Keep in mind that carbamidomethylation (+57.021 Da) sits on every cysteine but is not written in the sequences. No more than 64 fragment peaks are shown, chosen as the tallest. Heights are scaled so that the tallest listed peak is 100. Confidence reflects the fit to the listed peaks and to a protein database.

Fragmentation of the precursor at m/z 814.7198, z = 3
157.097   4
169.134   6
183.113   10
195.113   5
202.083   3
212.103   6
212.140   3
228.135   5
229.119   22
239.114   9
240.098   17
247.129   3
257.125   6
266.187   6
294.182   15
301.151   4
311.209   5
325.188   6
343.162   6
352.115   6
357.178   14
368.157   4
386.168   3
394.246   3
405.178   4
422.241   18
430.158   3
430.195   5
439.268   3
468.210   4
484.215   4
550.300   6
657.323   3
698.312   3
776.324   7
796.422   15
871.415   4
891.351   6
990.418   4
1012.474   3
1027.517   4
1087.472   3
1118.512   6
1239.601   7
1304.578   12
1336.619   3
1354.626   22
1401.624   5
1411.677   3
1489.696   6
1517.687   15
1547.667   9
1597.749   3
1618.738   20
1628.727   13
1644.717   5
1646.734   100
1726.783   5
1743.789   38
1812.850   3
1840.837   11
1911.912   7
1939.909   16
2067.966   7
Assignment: VGADGEKVDRPDDYEPPVQQEV 99%
Theoretical neutral mass: 2441.1347 Da; Explained intensity: 72%; Backbone bonds with an ion: 15 of 21; Protein's organism: Caenorhabditis elegans; Neutral mass: 2441.138 Da; Specificity: one end was not made by the enzyme
Peak identities: b2 = 157.097, internal-PP = 195.113, b3 = 228.135, y2-H2O = 229.119, y2 = 247.129, internal-QQ = 257.125, internal-PPV = 294.182, internal-PVQ = 325.188, b4 = 343.162, y3-H2O = 357.178, internal-QQE-H2O = 368.157, internal-QQE = 386.168, internal-PPVQ = 422.241, internal-DGEK = 430.195, internal-DRPD = 484.215, internal-PPVQQ = 550.300, b7 = 657.323, y7 = 796.422, b9 = 871.415, b10 = 1027.517, b12 = 1239.601, b13-H2O = 1336.619, b13 = 1354.626, a14 = 1489.696, b14 = 1517.687, a15 = 1618.738, b15-H2O = 1628.727, b15 = 1646.734, b16 = 1743.789, a17 = 1812.850, b17 = 1840.837, a18 = 1911.912, b18 = 1939.909, b19 = 2067.966

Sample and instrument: The origin of the sample is Caenorhabditis elegans. Experimental condition: strain: syp-4::ha(ie29); gfp::cosa-1(meIs8); genotype: HA-tagged SYP-4, GFP-tagged COSA-1; material: meiotic nuclei from germline; time: young adult (48 hours after L1); medium: peptone-enriched nematode growth medium with E. coli OP50; treatment: bait: anti-HA antibody (SYP-4::HA); extract: anti-HA immunoprecipitation, in-gel digestion. Digested with chymotrypsin.